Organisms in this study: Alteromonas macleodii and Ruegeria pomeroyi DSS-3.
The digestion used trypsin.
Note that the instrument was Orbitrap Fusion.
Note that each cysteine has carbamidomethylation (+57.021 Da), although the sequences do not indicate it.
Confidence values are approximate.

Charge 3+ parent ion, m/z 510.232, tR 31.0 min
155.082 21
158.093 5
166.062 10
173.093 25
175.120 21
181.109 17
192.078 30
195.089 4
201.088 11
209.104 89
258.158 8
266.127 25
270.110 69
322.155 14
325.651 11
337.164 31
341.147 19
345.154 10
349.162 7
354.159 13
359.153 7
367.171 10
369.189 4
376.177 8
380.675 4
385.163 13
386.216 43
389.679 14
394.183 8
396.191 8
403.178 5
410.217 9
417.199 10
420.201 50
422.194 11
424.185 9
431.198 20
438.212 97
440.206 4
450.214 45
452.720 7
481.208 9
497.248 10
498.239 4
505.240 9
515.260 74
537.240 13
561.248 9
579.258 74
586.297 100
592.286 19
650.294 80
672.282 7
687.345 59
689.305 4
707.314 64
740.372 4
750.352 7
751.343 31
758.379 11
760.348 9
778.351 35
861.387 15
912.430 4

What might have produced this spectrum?
1. AHGATPGDATAEQM[+15.9949]R (99%)

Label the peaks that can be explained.
- int(PG), 155.082
- y1-NH3, 158.093
- int(AT), 173.093
- y1, 175.120
- a2, 181.109
- int(HG), 195.089
- int(AE), 201.088
- b2, 209.104
- y2-CH4SO, 258.158
- b3, 266.127
- int(PGD), 270.110
- y2, 322.155
- y5²⁺, 325.651
- b4, 337.164
- int(PGDA), 341.147
- b8-H2O²⁺, 345.154
- b8²⁺, 354.159
- y6-H2O²⁺, 367.171
- y6²⁺, 376.177
- b9-H2O²⁺, 380.675
- y3-CH4SO, 386.216
- b9²⁺, 389.679
- y7-NH3²⁺, 403.178
- a5, 410.217
- b5-H2O, 420.201
- b10-H2O²⁺, 431.198
- b5, 438.212
- b10²⁺, 440.206
- y3, 450.214
- y4-CH4SO, 515.260
- y10-H2O²⁺, 537.240
- y4-H2O, 561.248
- y4, 579.258
- y5-CH4SO, 586.297
- b7, 592.286
- y5, 650.294
- y6-CH4SO, 687.345
- b8-H2O, 689.305
- b8, 707.314
- a9, 750.352
- y6, 751.343
- y7-CH4SO, 758.379
- b9-H2O, 760.348
- b9, 778.351
- b10-H2O, 861.387

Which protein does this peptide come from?
Sulfite reductase, putative (SPO2634, Q5LQ62, Ruegeria pomeroyi), residues 340 to 354.